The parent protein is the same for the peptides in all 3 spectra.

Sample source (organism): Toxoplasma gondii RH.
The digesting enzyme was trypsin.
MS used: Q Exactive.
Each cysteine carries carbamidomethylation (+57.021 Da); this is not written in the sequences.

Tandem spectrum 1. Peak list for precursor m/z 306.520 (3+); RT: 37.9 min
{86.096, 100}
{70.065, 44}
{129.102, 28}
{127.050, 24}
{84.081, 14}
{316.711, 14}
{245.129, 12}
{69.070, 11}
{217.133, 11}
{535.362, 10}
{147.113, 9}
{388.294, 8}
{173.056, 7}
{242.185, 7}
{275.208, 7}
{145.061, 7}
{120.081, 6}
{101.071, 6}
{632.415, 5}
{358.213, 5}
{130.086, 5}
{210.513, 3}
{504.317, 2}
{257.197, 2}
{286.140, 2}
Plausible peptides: {"IGDPFLKK": "confident, 99%"}
What each peak is:
70.065  Imm-P
84.081  Imm-K-NH3
86.096  Imm-L/I
120.081  Imm-F
129.102  y1-H2O
130.086  y1-NH3
145.061  int GD-CO
147.113  y1
173.056  int GD
217.133  int PF-CO
242.185  int LK
245.129  int PF
257.197  y2-H2O
275.208  y2
286.140  b3
316.711  y5++
358.213  int PFL
388.294  y3
535.362  y4
632.415  y5

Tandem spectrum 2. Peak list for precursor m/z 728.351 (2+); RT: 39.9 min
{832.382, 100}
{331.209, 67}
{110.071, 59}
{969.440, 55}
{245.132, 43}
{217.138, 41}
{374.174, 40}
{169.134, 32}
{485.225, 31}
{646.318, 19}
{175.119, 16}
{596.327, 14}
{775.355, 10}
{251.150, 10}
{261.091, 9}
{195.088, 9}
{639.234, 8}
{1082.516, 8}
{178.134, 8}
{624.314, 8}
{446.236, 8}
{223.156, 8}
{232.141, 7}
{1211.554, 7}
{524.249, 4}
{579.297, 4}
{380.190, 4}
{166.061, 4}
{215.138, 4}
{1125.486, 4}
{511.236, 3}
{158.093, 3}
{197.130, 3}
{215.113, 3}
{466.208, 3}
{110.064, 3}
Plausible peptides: {"LMELHGEAEDVGR": "confident, 99%"}
What each peak is:
110.071  Imm-H
158.093  y1-NH3
175.119  y1
195.088  int HG
215.113  y2-NH3
217.138  a2
223.156  int LH-CO
232.141  y2
245.132  b2
251.150  int LH
261.091  int ME
331.209  y3
374.174  b3
446.236  y4
485.225  y9++
511.236  int MELH
596.327  a5
624.314  b5
646.318  y6
775.355  y7
832.382  y8
969.440  y9
1082.516  y10
1125.486  b10
1211.554  y11

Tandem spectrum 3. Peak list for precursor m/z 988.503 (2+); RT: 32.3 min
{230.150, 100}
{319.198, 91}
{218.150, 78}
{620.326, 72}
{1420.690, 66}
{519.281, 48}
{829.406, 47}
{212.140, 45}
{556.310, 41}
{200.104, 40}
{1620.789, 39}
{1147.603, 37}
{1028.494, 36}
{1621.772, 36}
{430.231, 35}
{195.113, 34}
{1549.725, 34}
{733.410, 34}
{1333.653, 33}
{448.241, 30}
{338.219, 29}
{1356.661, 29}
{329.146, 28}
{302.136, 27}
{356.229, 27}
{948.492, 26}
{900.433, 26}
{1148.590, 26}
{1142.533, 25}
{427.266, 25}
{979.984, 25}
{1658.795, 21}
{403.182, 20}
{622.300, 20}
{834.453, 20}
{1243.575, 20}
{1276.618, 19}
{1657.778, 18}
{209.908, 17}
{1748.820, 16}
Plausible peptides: {"KVQAESGEAQNTLTAETKA": "confident, 99%"}
What each peak is:
200.104  int QA
212.140  int TK-H2O
218.150  y2
230.150  int TK
302.136  int TAE
319.198  y3
329.146  int QAE
338.219  b3-H2O
356.229  b3
403.182  int TAET
427.266  b4
430.231  y4-H2O
448.241  y4
519.281  y5
556.310  b5
620.326  y6
622.300  b12++
733.410  y7
829.406  b8
834.453  y8
900.433  b9
948.492  y9
979.984  p-NH3++
1028.494  b10
1142.533  b11
1147.603  y11
1243.575  b12
1276.618  y12
1333.653  y13
1356.661  b13
1420.690  y14
1549.725  y15
1620.789  y16
1657.778  b16
1658.795  b16 13C
1748.820  y17

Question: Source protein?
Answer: Small ribosomal subunit protein eS1 (BN1205_022930, B9PGG2).

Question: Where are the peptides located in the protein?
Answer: IGDPFLKK (20-27), LMELHGEAEDVGR (228-240), KVQAESGEAQNTLTAETKA (241-259).

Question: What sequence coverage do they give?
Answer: Together they cover 40 out of 259 residues (15%).